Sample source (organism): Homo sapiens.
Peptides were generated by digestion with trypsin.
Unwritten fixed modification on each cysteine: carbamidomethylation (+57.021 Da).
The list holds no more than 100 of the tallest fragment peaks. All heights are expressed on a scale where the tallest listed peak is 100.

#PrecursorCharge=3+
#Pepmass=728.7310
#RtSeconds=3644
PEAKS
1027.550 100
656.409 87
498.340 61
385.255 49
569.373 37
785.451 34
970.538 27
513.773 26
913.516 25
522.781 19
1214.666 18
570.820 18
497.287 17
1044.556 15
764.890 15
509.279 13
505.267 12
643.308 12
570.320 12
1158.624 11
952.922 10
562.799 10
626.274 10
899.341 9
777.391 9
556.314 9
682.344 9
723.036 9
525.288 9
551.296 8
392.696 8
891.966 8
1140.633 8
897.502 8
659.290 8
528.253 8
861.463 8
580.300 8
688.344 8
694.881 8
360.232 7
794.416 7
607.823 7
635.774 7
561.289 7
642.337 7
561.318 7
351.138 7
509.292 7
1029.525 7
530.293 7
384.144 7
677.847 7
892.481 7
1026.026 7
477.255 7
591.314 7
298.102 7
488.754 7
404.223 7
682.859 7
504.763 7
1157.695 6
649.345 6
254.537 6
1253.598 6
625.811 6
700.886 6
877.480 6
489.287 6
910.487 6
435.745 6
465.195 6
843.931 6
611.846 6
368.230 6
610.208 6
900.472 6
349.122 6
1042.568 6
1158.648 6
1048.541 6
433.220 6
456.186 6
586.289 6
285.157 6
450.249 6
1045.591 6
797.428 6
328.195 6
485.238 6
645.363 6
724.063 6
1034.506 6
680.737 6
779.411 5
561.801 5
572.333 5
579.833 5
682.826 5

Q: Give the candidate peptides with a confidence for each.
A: VFHLPTTTFIGGQESALPLR
Est. probability: 99%
Alternatives: none close

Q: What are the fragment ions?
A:
ion	m/z
y3	385.26
y4	498.34
y5	569.37
y6	656.41
y7	785.45
y8	913.52
y9	970.54
y10	1027.55
y11	1140.63
y11²⁺	570.82
y13²⁺	694.88
b4	497.29
b9	1044.56
b9²⁺	522.78
b11	1214.67
b11²⁺	607.82
b14²⁺	764.89
b16²⁺	843.93
b17²⁺	900.47
y3-NH3	368.23
y9-NH3²⁺	477.26
y10-H2O²⁺	505.27
y17-NH3²⁺	892.48
b9-H2O²⁺	513.77
b10-H2O²⁺	570.32
b17-NH3²⁺	891.97

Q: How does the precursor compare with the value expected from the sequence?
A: Against the calculated m/z of 728.7319, the error is -1.2 ppm.

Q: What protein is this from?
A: 2-oxoglutarate dehydrogenase complex component E1 (OGDH, Q02218), residues 185 to 204.